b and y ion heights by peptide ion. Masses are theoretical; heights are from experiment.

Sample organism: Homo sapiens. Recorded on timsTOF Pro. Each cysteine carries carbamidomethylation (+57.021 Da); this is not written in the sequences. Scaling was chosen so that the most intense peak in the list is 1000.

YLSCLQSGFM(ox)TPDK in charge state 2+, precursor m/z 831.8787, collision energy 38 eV
524.217/1000 (b4)
364.187/687 (b3)
765.360/573 (b6)
359.193/533 (y3)
277.155/520 (b2)
460.240/520 (y4)
607.276/520 (y5)
811.365/500 (y7)
1026.456/447 (y9)
852.392/440 (b7)
1299.571/420 (y11)
1386.603/373 (y12)
754.344/340 (y6)
1304.565/327 (b11)
637.301/313 (b5)
898.398/73 (y8)
1139.540/60 (y10)

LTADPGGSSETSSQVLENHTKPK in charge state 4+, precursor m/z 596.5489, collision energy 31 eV
640.852/1000 (y11++)
533.306/947 (y9++)
597.336/912 (y10++)
684.367/814 (y12++)
966.537/796 (y8)
401.203/717 (b4)
244.166/637 (y2)
724.410/540 (y6)
853.453/540 (y7)
498.256/513 (b5)
473.308/469 (y4)
612.299/407 (b7)
610.367/97 (y5)

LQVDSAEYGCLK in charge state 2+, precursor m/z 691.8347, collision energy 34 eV
769.355/1000 (y6)
1042.451/717 (y9)
260.197/598 (y2)
1123.472/489 (b10)
341.218/418 (b3)
420.228/413 (y3)
927.424/402 (y8)
640.312/348 (y5)
477.249/299 (y4)
242.150/261 (b2)
840.392/245 (y7)
1141.519/196 (y10)
543.277/49 (b5)

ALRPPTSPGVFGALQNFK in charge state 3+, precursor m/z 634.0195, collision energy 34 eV
536.283/1000 (y4)
589.322/677 (y11++)
439.248/657 (b9++)
636.383/637 (b6)
777.425/617 (y7)
626.346/582 (b13++)
408.224/557 (y3)
723.415/502 (b7)
649.367/473 (y5)
1180.647/463 (b12)
362.211/448 (b7++)
976.557/448 (b10)
562.317/433 (b11++)
294.181/418 (y2)
682.888/403 (b14++)
877.473/403 (b17++)
341.230/383 (b3)
438.282/318 (b4)
1080.584/289 (y10)
877.489/254 (b9)
924.494/234 (y8)
720.404/99 (y6)
1123.626/90 (b11)

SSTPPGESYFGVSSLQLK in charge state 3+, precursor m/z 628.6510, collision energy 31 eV
675.404/1000 (y6)
756.391/441 (y14++)
804.917/343 (y15++)
831.493/249 (y8)
774.472/240 (y7)
388.255/202 (y3)
743.321/177 (b8)
855.441/154 (y16++)
387.740/152 (y7++)
489.785/138 (y9++)
656.289/132 (b7)
1228.657/119 (y11)
260.197/108 (y2)
588.372/108 (y5)
1110.474/107 (b11)
1141.625/97 (y10)
906.384/91 (b9)
416.250/81 (y8++)
1053.452/79 (b10)
978.562/73 (y9)
338.205/61 (y6++)
501.340/61 (y4)
527.246/57 (b6)
1209.542/57 (b12)

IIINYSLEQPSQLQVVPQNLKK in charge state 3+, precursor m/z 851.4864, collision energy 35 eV
826.515/1000 (y7)
1163.642/896 (y20++)
1107.100/833 (y19++)
454.302/792 (b4)
704.398/792 (b6)
968.547/698 (y17++)
1074.583/594 (b9)
1050.078/469 (y18++)
617.366/448 (b5)
727.446/448 (y6)
925.031/438 (y16++)
739.938/323 (y13++)
647.896/260 (y11++)
1053.641/94 (y9)

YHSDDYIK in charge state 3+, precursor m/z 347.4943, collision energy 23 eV
301.130/1000 (b2)
260.197/517 (y2)
388.162/426 (b3)
781.279/318 (b6)
503.188/267 (b4)
618.215/267 (b5)

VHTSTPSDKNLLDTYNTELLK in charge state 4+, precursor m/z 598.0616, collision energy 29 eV
237.135/1000 (b2)
647.344/922 (b12++)
717.414/690 (y6)
526.262/612 (b5)
502.324/566 (y4)
880.477/411 (y7)
825.374/372 (b8)
1180.596/248 (b11)

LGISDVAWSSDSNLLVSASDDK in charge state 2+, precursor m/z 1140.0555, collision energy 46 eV
486.256/1000 (b5)
535.236/568 (y5)
834.420/557 (y8)
622.268/511 (y6)
842.441/489 (b8)
585.324/318 (b6)
1148.579/205 (y11)

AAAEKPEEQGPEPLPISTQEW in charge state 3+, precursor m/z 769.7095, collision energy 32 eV
506.241/1000 (b10++)
554.767/958 (b11++)
667.815/926 (b13++)
763.362/901 (y6)
1011.474/769 (b10)
334.140/752 (y2)
563.246/727 (y4)
343.161/678 (b4)
471.256/669 (b5)
724.357/653 (b14++)
619.288/611 (b12++)
650.278/587 (y5)
872.941/587 (b17++)
829.425/562 (b16++)
205.097/529 (y1)
697.352/512 (b7)
1052.016/488 (b20++)
826.394/479 (b8)
1237.570/479 (b12)
954.453/471 (b9)
1083.023/471 (y19++)
462.198/455 (y3)
860.415/413 (y7)
1070.552/355 (y9)
923.465/165 (b18++)

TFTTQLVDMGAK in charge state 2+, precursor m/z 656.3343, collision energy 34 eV
275.171/1000 (y3)
733.391/875 (y7)
579.277/779 (b5)
406.212/654 (y4)
521.239/603 (y5)
620.307/559 (y6)
1063.545/515 (y10)
962.498/478 (y9)
791.430/456 (b7)
861.450/434 (y8)

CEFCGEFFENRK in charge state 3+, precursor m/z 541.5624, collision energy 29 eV
273.653/1000 (y4++)
840.436/497 (y6)
437.149/358 (b3)
593.769/346 (y9++)
693.368/333 (y5)
546.299/321 (y4)
417.257/226 (y3)
1186.531/164 (y9)